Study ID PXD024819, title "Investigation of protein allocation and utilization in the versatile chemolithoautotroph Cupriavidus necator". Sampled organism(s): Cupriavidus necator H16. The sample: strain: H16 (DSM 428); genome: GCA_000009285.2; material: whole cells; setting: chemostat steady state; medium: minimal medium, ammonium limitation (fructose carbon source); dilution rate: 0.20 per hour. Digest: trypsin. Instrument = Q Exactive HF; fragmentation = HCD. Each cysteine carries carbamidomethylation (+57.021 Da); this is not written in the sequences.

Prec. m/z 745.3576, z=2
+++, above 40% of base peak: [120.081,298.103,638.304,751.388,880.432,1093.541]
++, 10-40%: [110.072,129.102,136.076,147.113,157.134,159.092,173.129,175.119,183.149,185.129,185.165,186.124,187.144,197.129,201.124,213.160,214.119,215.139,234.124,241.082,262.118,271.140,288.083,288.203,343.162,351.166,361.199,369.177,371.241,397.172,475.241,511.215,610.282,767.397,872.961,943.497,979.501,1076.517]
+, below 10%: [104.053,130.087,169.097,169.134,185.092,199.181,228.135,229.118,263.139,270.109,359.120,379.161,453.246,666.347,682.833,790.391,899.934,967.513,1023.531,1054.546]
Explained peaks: 136.076 = Imm-Y; 159.092 = Imm-W; 175.119 = y1; 186.124 = int VN-CO; 201.124 = int VE-CO; 214.119 = int VN; 229.118 = int VE; 241.082 = b2; 270.109 = a3; 271.140 = int GVN; 298.103 = b3; 343.162 = int NVE; 361.199 = y2; 369.177 = a4; 379.161 = b4-H2O; 397.172 = b4; 475.241 = y3; 511.215 = b5; 610.282 = b6; 638.304 = y4; 751.388 = y5; 880.432 = y6; 979.501 = y7; 1076.517 = y8-NH3; 1093.541 = y8
Proposed peptide: EQ[-17.0265]GVNVEIYNWR
Estimated confidence: likely
Neutral mass: 1488.701 Da